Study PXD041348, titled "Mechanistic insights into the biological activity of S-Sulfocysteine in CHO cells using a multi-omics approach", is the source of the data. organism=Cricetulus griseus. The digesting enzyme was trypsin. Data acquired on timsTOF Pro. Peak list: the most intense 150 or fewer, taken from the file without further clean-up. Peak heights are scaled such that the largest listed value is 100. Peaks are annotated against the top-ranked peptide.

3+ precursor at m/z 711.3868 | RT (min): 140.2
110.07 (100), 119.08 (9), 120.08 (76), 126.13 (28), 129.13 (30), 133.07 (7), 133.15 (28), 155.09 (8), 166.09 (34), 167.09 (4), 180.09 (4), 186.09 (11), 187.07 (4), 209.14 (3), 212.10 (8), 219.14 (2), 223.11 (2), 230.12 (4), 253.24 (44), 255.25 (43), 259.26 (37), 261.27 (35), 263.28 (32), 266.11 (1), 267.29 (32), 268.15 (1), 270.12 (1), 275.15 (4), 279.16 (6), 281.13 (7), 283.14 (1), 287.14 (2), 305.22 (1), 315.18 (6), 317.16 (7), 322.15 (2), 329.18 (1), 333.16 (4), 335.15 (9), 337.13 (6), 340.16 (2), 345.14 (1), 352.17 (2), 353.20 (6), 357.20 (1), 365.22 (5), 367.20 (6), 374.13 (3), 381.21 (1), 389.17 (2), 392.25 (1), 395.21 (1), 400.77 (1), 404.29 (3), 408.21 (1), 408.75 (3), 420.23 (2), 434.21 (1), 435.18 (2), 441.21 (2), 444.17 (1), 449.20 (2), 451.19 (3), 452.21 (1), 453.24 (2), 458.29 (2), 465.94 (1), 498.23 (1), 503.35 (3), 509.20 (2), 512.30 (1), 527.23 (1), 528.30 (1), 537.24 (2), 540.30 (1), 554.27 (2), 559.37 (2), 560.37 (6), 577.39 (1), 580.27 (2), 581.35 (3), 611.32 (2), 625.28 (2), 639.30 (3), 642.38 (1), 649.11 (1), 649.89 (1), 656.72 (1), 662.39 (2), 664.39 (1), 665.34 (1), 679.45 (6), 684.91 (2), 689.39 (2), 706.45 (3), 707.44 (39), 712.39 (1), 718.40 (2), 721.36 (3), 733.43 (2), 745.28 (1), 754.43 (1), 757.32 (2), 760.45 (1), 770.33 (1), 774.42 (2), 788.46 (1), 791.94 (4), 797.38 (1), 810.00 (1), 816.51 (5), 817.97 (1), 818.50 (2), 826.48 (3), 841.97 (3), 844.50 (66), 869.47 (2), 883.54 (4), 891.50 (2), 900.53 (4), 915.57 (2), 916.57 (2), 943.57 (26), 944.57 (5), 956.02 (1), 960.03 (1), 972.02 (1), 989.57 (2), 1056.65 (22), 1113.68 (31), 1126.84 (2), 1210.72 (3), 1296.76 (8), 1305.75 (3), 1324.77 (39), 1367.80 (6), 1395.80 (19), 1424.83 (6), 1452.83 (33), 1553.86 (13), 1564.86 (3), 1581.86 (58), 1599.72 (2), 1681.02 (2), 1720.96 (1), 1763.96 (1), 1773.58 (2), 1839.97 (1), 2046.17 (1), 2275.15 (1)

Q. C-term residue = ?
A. Phenylalanine (F)

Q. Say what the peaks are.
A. y1 at 166.09, y4 at 452.21, b2 at 503.35, b3 at 560.37, b4 at 707.44, b5 at 844.50, b6 at 943.57, b7 at 1056.65, b8 at 1113.68, b9 at 1210.72, b10 at 1324.77, b11 at 1395.80, b12 at 1452.83, b13 at 1581.86, b15 2+ at 891.50, y3-H2O at 333.16, y4-NH3 at 435.18, b5-H2O at 826.48, b11-H2O 2+ at 689.39, b12-NH3 2+ at 718.40, b13-NH3 at 1564.86, b15-H2O at 1763.96, a4 at 679.45, a5 at 816.51, a10 at 1296.76, a11 at 1367.80, a12 at 1424.83, int(GE) at 187.07, int(TQG) at 287.14, int(VTQ) at 329.18, int(GPNA) at 340.16, H immonium at 110.07, F immonium at 120.08, tag reporter at 126.13, tag reporter at 129.13, tag reporter at 133.15, b6 isotope at 944.57

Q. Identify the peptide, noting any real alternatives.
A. {"[TMTpro]-VVGFHVLGPNAGEVTQGF": 0.99}

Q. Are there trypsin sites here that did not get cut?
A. No.

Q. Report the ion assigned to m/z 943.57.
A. The ion at m/z 943.57 is b6, corresponding to the first 6 residues (VVGFHV), charge 1+.

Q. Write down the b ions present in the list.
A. b2, b3, b4, b5, b6, b7, b8, b9, b10, b11, b12, b13 and b15.

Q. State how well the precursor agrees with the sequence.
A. Calculated m/z 711.3868 implies an error of -0.1 ppm.